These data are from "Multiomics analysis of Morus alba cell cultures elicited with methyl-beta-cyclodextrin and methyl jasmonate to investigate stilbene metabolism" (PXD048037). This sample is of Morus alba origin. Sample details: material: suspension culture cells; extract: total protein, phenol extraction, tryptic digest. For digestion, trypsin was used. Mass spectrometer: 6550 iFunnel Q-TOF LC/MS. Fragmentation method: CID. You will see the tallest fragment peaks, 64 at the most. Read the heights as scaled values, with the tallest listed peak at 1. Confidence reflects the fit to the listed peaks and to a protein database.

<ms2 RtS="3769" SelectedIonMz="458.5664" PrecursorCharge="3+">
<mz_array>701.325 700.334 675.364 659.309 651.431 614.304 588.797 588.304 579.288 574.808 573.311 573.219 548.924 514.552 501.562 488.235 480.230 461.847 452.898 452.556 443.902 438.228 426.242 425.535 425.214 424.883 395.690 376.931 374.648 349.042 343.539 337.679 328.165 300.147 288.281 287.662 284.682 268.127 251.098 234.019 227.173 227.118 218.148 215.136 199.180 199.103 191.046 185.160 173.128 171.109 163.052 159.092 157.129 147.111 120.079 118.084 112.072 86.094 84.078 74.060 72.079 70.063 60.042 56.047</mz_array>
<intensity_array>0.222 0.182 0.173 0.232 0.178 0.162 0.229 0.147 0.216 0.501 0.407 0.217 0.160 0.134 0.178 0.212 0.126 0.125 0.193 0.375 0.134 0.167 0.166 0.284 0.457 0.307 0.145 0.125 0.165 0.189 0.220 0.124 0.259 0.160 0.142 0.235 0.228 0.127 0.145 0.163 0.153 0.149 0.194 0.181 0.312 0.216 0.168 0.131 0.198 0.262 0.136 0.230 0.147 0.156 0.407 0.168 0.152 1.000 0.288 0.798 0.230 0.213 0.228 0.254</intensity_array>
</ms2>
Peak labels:
147.111	y1 +K
74.060	y1++
218.148	y2 +A
426.242	y4 +AH
573.311	y5 +F
337.679	y6++ +T
488.235	y8++ +WD
588.304	y10++ +SI
424.883	y11+++ +P
700.334	b6
614.304	b11++
579.288	y10-H2O++
268.127	b3-H2O
171.109	a2
452.556	p-H2O+++
452.898	p-NH3+++
70.063	immonium P
86.094	immonium L/I
120.079	immonium F
159.092	immonium W
425.214	y11+++ iso1
Likeliest peptide: TPSIWDTFAHAK (98%)
Elemental formula: C64H92N16O18
Calculated mass: 1372.6776 Da
Backbone bonds with an ion: 8 of 11
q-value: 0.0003